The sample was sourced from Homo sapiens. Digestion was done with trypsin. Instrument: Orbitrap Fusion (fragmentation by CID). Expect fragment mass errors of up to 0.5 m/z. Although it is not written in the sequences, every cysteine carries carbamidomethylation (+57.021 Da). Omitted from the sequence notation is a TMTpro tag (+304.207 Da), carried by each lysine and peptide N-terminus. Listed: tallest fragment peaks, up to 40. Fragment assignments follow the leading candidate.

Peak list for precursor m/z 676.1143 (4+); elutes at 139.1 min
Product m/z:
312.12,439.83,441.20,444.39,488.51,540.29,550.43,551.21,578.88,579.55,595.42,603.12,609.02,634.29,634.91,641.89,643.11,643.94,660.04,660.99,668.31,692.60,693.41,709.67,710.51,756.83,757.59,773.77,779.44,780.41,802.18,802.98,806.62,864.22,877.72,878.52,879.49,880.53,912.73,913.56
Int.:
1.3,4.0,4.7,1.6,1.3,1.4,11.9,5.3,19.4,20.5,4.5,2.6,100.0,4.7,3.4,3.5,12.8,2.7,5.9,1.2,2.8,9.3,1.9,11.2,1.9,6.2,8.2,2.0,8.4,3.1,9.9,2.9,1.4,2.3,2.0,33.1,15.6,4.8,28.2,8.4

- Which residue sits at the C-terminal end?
  K, that is, lysine.

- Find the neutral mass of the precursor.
  Subtract 1.00728 from the m/z and multiply the result by 4: 2700.428 Da.

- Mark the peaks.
  y6++ (550.43), y7++ +G (578.88), y8++ +Q (643.11), y9++ +V (692.60), y12++ +DVE (864.22), y13++ +P (912.73), y13+++ (609.02), y14+++ +V (641.89), b4 (779.44), b5 +V (878.52), b9++ (660.04), b10++ +V (709.67), b12++ +QG (802.18), b4 13C (780.41), b5 13C (879.49)

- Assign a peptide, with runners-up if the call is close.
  {"MDIDVPDVEVQGPDWHLK": "99%"}

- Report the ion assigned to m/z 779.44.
  m/z 779.44 is labelled b4, which refers to the first 4 residues (MDID), charge 1+.

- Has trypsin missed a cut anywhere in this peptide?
  Missed cleavages: none.

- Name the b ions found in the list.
  b4, b5, b9, b10 and b12.